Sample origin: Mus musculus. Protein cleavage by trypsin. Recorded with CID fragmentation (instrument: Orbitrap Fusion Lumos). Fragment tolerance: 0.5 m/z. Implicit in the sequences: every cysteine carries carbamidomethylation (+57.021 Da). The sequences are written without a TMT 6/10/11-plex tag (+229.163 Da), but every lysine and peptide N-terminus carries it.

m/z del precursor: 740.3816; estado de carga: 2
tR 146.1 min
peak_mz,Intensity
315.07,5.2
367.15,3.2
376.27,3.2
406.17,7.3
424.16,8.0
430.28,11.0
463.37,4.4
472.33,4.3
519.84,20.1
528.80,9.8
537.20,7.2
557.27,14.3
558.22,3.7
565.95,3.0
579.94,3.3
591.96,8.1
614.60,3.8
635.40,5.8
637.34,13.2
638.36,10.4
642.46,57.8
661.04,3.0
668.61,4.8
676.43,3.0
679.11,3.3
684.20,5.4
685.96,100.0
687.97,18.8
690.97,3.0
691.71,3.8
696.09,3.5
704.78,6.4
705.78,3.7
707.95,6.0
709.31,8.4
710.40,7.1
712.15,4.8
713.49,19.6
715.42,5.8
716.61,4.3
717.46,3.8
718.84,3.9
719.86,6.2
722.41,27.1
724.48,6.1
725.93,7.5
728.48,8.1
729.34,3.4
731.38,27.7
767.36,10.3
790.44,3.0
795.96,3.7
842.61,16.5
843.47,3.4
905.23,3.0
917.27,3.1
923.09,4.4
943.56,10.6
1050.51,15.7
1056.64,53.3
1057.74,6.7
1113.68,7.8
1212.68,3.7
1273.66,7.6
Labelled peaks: 1056.64 = b8 | 731.38 = parent-H2O 2+ | 713.49 = b5 | 842.61 = b6 | 1050.51 = y10 | 430.28 = b2 | 943.56 = b7 | 767.36 = y7 | 424.16 = y4 | 1113.68 = b9 | 1273.66 = b10 | 406.17 = y4-H2O | 537.20 = y5 | 1057.74 = b8 isotope | 843.47 = b6 isotope | 367.15 = y3
Likeliest peptide: SLPSVETLGCTS (0.99)
Mods: only the fixed ones | Chemical formula: C59[13C]4H107N14[15N]O23S | Theoretical neutral mass: 1478.7490 Da | Precursor mass error: -0.2 ppm | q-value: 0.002 | Neutral mass: 1478.749 Da | Order not shown by the fragments: S1-L2, P3-V5, T11-S12